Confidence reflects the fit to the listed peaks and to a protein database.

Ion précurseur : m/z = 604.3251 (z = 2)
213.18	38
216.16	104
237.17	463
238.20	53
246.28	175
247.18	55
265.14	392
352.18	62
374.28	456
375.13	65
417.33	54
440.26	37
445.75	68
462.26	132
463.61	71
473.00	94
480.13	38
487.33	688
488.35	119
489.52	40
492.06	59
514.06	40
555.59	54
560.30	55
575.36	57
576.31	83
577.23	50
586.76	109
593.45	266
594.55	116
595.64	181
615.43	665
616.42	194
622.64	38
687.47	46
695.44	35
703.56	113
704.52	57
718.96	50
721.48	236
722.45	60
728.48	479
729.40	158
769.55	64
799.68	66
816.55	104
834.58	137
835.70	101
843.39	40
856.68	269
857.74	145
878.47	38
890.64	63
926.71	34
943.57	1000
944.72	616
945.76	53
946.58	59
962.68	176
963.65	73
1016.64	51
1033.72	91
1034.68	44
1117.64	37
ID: TYSQLQLQAR
How sure: 99%
Also possible: nothing close
Elemental formula: C52H86N16O17
Mass error: -0.0 ppm
Explained intensity: 82%
Species: Rattus norvegicus
Specificity: one end was not made by the enzyme
Residues the ladder does not order: T1-Y2
Explained peaks: 943.57 is y8; 487.33 is y4; 615.43 is y5; 944.72 is y8 M+1; 728.48 is y6; 237.17 is a2; 374.28 is y3; 265.14 is b2; 856.68 is y7; 593.45 is b5; 721.48 is b6; 616.42 is y5 M+1; 595.64 is prec-H2O++; 962.68 is b8; 246.28 is y2; 729.40 is y6 M+1; 857.74 is y7 M+1; 834.58 is b7; 462.26 is b4-H2O; 488.35 is y4 M+1; 594.55 is b5 M+1; 703.56 is b6-H2O; 816.55 is b7-H2O; 1033.72 is b9; 576.31 is b5-NH3; 963.65 is b8 M+1; 375.13 is y3 M+1; 352.18 is b3; 722.45 is b6 M+1; 575.36 is b5-H2O; 1016.64 is b9-NH3; 1034.68 is b9 M+1; 480.13 is b4; 926.71 is y8-NH3

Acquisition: The sample under study is from Rattus norvegicus. Sample details: strain: CHO; material: cells; genotype: stable expression of RNG140-GFP; treatment: anti-GFP immunoprecipitation; extract: immunoprecipitate, in-gel trypsin digest. The proteins were cleaved with trypsin. Instrument: LTQ Orbitrap Elite. Fragment m/z values are accurate only to about 0.5.